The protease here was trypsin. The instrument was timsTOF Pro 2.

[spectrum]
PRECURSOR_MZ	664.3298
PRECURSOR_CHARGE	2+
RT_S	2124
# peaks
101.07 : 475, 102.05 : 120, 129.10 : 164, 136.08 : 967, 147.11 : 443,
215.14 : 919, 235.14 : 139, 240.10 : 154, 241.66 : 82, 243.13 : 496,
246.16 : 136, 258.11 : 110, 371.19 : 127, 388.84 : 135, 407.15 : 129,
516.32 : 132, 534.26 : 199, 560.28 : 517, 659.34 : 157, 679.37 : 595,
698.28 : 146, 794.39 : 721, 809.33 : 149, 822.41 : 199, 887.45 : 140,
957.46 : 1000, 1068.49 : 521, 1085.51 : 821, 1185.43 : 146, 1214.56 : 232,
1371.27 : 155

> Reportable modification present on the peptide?
Modifications to report: none.

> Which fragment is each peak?
147.11: y1 +K | 516.32: y4 +QQI | 679.37: y5 +Y | 794.39: y6 +D | 957.46: y7 +Y | 1085.51: y8 +Q | 1214.56: y9 +E | 243.13: b2 +IE | 371.19: b3 +Q | 534.26: b4 +Y | 129.10: y1-H2O | 1068.49: y8-NH3 | 215.14: a2 | 240.10: internal EQ-H2O | 258.11: internal EQ | 407.15: internal QYD | 101.07: immonium Q | 102.05: immonium E | 136.08: immonium Y

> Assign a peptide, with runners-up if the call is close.
IEQYDYQQIK, 99%

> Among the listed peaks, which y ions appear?
y1, y4, y5, y6, y7, y8 and y9.

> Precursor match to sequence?
The error is -0.4 ppm relative to the theoretical m/z of 664.3301.

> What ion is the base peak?
The peak at m/z 957.46 is the ion y7, which here means the last 7 residues (YDYQQIK), charge 1+.

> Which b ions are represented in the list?
b2, b3 and b4.